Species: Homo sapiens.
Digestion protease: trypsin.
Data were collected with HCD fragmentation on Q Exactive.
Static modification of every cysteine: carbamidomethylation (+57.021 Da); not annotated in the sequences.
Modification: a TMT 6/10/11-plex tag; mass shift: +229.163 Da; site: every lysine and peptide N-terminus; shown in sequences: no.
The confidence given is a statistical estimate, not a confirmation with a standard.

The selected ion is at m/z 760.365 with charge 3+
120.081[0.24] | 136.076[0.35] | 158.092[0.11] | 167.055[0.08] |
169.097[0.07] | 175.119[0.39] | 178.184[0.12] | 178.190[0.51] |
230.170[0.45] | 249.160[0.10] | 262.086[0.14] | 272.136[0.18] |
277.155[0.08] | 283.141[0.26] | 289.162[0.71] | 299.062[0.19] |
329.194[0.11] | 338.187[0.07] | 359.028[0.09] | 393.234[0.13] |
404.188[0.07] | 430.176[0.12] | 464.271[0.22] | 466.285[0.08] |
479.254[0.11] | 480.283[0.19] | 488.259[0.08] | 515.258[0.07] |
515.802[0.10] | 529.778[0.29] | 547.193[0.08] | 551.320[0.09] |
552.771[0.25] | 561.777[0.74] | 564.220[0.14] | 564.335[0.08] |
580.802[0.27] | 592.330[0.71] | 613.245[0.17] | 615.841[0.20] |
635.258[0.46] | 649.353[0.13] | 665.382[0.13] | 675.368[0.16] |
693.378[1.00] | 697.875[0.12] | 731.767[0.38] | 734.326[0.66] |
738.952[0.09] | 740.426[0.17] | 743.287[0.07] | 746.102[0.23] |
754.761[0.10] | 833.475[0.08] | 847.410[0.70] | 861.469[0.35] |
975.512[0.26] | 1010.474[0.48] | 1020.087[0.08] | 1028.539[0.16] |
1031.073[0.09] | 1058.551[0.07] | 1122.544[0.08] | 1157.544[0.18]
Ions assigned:
F immonium	120.081
Y immonium	136.076
y1-NH3	158.092
int PA	169.097
y1	175.119
whole tag	230.170
int YI-CO	249.160
int NM[+15.9949]	262.086
y2-NH3	272.136
int YI	277.155
int PAN	283.141
y2	289.162
b1	393.234
y3	404.188
int PANM[+15.9949]	430.176
b2	464.271
y4-NH3	547.193
y4	564.220
a3	564.335
b3	592.330
y5	635.258
a4	665.382
b4-H2O	675.368
b4	693.378
y6	734.326
a6	833.475
y7	847.410
b6	861.469
b7	975.512
y8	1010.474
b8-CH4SO	1058.551
b8	1122.544
y9	1157.544
Best candidate: YAQTPANM[+15.9949]FYIVACDNR
Match confidence: 99%
Not ruled out: nothing close
Modified residues: oxidation on M8; Explained intensity: 63%; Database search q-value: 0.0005; Source protein: Non-secretory ribonuclease (RNASE2, P10153); Position in protein: 125-141; Precursor neutral mass: 2278.073 Da